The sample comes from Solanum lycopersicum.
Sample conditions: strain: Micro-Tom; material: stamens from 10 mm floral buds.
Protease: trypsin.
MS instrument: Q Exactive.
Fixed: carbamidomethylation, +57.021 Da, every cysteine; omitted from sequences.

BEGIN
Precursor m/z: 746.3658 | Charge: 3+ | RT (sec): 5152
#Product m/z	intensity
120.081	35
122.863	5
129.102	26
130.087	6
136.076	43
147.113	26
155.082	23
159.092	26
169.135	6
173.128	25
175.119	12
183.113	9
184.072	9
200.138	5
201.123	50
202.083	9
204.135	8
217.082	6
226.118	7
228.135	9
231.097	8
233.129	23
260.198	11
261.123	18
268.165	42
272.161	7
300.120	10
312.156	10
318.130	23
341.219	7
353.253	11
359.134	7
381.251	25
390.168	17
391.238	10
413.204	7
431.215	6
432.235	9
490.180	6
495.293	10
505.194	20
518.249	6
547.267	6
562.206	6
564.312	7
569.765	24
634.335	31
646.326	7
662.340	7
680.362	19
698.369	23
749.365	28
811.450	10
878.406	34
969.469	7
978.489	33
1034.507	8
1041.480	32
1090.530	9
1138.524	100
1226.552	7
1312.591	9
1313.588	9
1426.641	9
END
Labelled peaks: y1+ (147.113) | y2+ (260.198) | y3+ (391.238) | y5+ (634.335) | y6+ (749.365) | y7+ (878.406) | y8+ (1041.480) | y9+ (1138.524) | y9++ (569.765) | y11+ (1312.591) | y12+ (1426.641) | b2+ (201.123) | b4+ (431.215) | b7+ (698.369) | b8+ (811.450) | y1-H2O+ (129.102) | y1-NH3+ (130.087) | b2-H2O+ (183.113) | b3-H2O+ (312.156) | b4-H2O+ (413.204) | b7-H2O+ (680.362) | a2+ (173.128) | internal PG (155.082) | internal NS-H2O (184.072) | internal IN-CO (200.138) | internal NS (202.083) | internal SE (217.082) | internal IN (228.135) | internal ET (231.097) | internal PY-CO (233.129) | internal PY (261.123) | internal PGL (268.165) | internal SET-H2O (300.120) | internal SET (318.130) | internal LIN (341.219) | internal DGW (359.134) | internal PGLI (381.251) | internal PYE (390.168) | internal PGLIN (495.293) | internal PYED (505.194) | immonium Y (136.076) | immonium W (159.092) | y11+ M+1 (1313.588)
Proposed sequence: LSETPGLINSSPYEDGWMIK
Posterior probability: 99%
Mods: none
Chemical formula: C100H153N23O33S
Precursor error: +1.5 ppm
Intensity explained: 80%
Bond coverage: 13 of 19
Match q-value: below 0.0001
Observed mass: 2236.076 Da